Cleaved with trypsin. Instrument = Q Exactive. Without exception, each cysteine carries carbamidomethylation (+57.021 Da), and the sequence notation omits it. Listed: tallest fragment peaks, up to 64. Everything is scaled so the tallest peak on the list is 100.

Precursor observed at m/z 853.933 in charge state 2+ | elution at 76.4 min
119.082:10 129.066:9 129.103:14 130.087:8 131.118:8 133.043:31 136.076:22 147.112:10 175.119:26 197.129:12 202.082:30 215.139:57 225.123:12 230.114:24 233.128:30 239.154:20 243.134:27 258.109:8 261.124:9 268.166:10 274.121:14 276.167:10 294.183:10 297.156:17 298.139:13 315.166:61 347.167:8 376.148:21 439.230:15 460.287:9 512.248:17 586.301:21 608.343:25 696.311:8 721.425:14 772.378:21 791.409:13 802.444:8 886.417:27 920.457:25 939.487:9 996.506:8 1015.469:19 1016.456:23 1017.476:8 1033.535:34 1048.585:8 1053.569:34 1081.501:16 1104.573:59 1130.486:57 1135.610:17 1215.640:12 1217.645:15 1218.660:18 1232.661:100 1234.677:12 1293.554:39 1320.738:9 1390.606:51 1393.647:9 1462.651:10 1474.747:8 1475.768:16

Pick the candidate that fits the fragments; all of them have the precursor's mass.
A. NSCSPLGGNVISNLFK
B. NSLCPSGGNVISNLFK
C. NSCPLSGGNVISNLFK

The answer is NSLCPSGGNVISNLFK, option B. Tally of matched b and y ions: 6 for A, 9 for B and 7 for C.

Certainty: 0.99
Assignments: y1 (147.11) | y2 (294.18) | y5 (608.34) | y6 (721.43) | y10 (1048.59) | y11 (1135.61) | y12 (1232.66) | b2 (202.08) | b3 (315.17) | y1-H2O (129.10) | y1-NH3 (130.09) | y12-NH3 (1215.64) | b3-H2O (297.16) | b3-NH3 (298.14) | b11-H2O (1081.50) | int PSGGNV (512.25) | immonium C(cam) (133.04)
Looks chimeric with: ELAPYDENWFYTR [z=2] - y1 (175.12) | b2 (243.13) | y2 (276.17) | y3 (439.23) | y4 (586.30) | y5 (772.38) | y6 (886.42) | y7 (1015.47) | y8 (1130.49) | y9 (1293.55) | y10 (1390.61)